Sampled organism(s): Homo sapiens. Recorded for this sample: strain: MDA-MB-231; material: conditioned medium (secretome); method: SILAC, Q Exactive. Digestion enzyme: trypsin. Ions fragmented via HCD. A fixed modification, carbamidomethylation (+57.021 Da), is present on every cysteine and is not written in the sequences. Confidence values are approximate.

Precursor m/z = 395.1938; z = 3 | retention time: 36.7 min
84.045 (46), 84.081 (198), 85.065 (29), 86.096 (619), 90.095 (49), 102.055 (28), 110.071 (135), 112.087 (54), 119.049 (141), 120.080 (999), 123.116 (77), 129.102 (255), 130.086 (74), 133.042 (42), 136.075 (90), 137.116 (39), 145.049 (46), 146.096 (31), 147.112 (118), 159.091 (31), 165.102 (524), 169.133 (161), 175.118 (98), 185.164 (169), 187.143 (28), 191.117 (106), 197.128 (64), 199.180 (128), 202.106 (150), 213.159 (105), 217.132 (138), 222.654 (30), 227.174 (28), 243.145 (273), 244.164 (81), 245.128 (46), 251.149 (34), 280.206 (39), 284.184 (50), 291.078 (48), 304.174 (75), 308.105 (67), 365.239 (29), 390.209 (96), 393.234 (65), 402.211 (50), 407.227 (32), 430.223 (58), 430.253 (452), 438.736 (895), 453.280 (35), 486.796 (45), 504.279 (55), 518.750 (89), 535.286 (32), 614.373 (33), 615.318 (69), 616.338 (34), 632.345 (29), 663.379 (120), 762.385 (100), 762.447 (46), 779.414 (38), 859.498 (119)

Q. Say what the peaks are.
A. {"175.12": "y(1) +R", "632.35": "y(5)", "779.41": "y(6) +F", "390.21": "y(6)²⁺", "438.74": "y(7)²⁺ +P", "518.75": "y(8)²⁺ +C", "308.11": "b(2) +FC", "615.32": "y(5)-NH3", "762.39": "y(6)-NH3", "430.22": "y(7)-NH3²⁺", "84.05": "imm(E-H2O)", "102.06": "imm(E)", "112.09": "imm(R-NH3)", "120.08": "imm(F)", "133.04": "imm(C(cam))"}

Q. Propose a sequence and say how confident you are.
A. FCPFAERTR
Assignment confidence: 99%

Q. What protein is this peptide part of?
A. Glutathione S-transferase omega-1 (GSTO1, P78417), residues 31 to 39.